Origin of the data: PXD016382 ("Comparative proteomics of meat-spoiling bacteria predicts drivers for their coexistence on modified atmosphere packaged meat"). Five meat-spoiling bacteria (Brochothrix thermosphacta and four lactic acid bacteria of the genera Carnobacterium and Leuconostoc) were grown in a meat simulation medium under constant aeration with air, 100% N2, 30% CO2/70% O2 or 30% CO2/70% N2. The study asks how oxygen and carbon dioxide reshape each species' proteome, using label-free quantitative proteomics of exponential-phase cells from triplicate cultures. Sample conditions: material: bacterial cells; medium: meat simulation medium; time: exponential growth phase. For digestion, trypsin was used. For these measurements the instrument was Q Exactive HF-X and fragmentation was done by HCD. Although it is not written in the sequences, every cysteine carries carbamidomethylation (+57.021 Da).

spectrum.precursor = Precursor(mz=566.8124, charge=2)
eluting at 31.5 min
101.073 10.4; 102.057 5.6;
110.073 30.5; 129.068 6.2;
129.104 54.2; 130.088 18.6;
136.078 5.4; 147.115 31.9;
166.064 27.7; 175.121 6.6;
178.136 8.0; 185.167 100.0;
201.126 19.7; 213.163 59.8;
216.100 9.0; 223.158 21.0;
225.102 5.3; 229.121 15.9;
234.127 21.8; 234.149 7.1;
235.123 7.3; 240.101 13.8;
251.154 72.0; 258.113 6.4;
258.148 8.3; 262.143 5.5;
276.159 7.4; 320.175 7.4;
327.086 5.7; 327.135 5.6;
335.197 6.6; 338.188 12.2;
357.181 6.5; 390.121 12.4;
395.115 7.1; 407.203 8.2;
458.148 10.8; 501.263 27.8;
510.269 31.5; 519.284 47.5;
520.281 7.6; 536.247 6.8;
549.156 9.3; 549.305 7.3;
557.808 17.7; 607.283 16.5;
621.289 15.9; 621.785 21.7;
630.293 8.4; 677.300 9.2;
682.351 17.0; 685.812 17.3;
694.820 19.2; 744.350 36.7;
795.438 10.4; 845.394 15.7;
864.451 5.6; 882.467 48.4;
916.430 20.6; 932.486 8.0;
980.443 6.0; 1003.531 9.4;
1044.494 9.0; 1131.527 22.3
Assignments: 110.07: imm. H; 129.10: y1-H2O; 130.09: y1-NH3; 136.08: imm. Y; 147.12: y1; 223.16: a2; 234.15: y2; 251.15: b2; 320.18: b3-H2O; 335.20: y3; 338.19: b3; 501.26: y9-H2O++; 510.27: y9++; 519.28: y5; 557.81: parent-H2O++; 682.35: y6; 795.44: y7; 864.45: y8-H2O; 882.47: y8
Top candidate: LHSLYPSTSK
Conf.: 0.99
Other candidates: nothing close
Mods: none | Chemical formula: C51H81N13O16 | Explained intensity: 41% | Bond coverage: 8 of 9 | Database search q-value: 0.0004
Likely interfering peptide: VLVEQSQATHAEMEK, charge 3, m/z 567.29; its peaks: 213.16: b2; 276.16: y2; 407.20: y3; 536.25: y4; 607.28: y5; 744.35: y6; 845.39: y7; 916.43: y8; 1044.49: y9; 1131.53: y10